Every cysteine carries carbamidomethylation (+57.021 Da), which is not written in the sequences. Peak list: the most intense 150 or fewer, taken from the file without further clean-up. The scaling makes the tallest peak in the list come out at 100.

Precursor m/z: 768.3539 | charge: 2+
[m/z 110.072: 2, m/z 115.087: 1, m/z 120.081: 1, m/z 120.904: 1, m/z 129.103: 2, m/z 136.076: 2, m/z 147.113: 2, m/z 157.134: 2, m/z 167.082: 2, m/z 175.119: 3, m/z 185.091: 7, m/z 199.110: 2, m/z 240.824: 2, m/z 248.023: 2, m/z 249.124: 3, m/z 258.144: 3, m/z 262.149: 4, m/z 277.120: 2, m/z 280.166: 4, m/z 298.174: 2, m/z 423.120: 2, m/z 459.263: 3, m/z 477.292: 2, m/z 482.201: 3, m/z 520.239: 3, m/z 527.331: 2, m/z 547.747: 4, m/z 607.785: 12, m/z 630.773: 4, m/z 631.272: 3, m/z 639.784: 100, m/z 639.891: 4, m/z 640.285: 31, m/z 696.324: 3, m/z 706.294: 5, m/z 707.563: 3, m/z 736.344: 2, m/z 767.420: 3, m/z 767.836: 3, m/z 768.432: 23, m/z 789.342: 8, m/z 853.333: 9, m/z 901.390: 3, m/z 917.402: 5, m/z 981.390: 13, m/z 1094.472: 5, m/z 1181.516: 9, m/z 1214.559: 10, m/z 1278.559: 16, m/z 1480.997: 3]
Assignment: SGLPSLQM[+15.9949]ADEESR (near certain, 99%)
Theoretical neutral mass: 1534.6933 Da
Intensity explained: 73%
Bond coverage: 10 of 13
Protein: Prolactin (PRL, P01236)
Protein positions: 179-192
Taxon: Homo sapiens
Observed mass: 1534.693 Da
Order taken from the database: S1-G2, A9-D10
Matched peaks: y11(2+) = 639.784; y11(2+) iso1 = 640.285; y11 = 1278.559; y8 = 981.390; y11-CH4SO(2+) = 607.785; y11-CH4SO = 1214.559; y7 = 853.333; y10 = 1181.516; internal PS = 185.091; y9 = 1094.472; y6 = 706.294; y9(2+) = 547.747; y11-H2O(2+) = 630.773; internal LPS-H2O = 280.166; y2 = 262.149; y12(2+) = 696.324; y8-H2O(2+) = 482.201; y4 = 520.239; b3 = 258.144; y1 = 175.119; y11-H2O(2+) iso1 = 631.272; internal PS-H2O = 167.082; internal LPS = 298.174

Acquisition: The sample was sourced from Homo sapiens. How were the ions fragmented? By HCD.